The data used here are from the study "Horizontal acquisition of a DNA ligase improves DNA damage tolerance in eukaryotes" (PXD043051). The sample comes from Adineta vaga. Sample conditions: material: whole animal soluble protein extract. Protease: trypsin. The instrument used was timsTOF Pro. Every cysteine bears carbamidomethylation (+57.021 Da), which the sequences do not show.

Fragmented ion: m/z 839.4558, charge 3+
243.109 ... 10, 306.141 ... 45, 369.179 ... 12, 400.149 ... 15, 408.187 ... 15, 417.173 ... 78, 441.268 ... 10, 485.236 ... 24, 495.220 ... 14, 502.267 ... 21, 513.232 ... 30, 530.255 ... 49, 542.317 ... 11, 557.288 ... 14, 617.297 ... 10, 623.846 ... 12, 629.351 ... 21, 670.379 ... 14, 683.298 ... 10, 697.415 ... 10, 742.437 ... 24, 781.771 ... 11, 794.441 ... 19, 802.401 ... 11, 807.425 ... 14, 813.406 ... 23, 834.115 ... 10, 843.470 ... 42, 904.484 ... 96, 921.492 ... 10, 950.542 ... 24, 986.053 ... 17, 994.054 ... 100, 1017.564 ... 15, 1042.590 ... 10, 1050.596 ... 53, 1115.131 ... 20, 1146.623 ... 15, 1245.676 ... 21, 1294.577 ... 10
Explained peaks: 441.268 [int(IVDL)] | 557.288 [y4] | 670.379 [y5] | 807.425 [y6] | 843.470 [y14²⁺] | 904.484 [y7] | 950.542 [y16²⁺] | 994.054 [y17²⁺] | 1017.564 [y8] | 1050.596 [y18²⁺] | 1146.623 [y9] | 1245.676 [y10]
Likeliest peptide: SSNKISTIVDLLVEIPHICIHK [90%]
Elemental formula: C112H190N30O33S | Share of listed intensity explained: 43% | Bonds covered: 11 of 21 | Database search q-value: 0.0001 | Measured neutral mass: 2515.346 Da | Residues whose order the peaks leave open: S1-K4, T7-I8, V9-L12, C19-K22